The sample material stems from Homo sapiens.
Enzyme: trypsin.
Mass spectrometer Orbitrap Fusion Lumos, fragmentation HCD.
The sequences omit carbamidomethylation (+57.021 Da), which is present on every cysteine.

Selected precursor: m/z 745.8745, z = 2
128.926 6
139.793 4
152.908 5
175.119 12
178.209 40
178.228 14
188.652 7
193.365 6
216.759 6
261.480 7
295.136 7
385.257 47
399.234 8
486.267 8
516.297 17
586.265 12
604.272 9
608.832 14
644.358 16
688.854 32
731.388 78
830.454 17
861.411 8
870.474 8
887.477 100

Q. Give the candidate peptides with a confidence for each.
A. (pyro)-QYSK(gg)GVSQMPLR
Certainty: very high

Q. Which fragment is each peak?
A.
* 887.477 = y8
* 731.388 = y6
* 385.257 = y3
* 830.454 = y7
* 516.297 = y4
* 644.358 = y5
* 608.832 = y10^2
* 586.265 = b4-H2O
* 175.119 = y1
* 604.272 = b4
* 399.234 = int K(gg)GV
* 486.267 = int SK(gg)GV

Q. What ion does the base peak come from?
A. m/z 887.477 is labelled y8, which refers to the last 8 residues (GVSQMPLR), charge 1+.